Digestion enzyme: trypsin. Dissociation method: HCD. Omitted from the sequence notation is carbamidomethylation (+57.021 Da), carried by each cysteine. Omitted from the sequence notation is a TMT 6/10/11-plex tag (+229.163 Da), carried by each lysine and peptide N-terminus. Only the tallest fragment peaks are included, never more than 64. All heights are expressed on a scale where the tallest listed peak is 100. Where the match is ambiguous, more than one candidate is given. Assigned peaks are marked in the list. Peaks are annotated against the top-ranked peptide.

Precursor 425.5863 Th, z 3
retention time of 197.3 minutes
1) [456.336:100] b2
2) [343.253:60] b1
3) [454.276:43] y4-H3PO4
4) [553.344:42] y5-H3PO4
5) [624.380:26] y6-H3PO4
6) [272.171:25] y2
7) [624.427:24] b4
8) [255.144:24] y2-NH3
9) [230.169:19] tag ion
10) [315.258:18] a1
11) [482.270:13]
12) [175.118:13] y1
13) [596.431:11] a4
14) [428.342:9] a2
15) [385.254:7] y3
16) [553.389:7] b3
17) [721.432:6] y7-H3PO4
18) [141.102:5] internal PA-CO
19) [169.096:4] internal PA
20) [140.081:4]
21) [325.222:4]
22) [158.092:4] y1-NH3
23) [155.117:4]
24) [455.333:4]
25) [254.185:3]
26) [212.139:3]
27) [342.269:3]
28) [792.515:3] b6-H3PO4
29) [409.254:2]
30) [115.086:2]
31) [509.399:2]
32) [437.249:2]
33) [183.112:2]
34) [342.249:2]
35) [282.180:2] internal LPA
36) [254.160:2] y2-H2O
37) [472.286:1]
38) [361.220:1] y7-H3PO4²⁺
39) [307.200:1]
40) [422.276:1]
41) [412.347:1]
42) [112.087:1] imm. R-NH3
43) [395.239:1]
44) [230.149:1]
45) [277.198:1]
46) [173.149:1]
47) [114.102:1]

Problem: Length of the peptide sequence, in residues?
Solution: The peptide has 9 residues.

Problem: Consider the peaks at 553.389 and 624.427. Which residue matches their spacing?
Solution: Gap 71.038: alanine (A), residue mass 71.037.

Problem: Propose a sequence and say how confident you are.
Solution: {"LLPAVS[Phospho]IPR": 0.99}

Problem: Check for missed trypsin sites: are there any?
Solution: None.

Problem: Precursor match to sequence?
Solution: The expected m/z is 425.5860, making the error +0.7 ppm.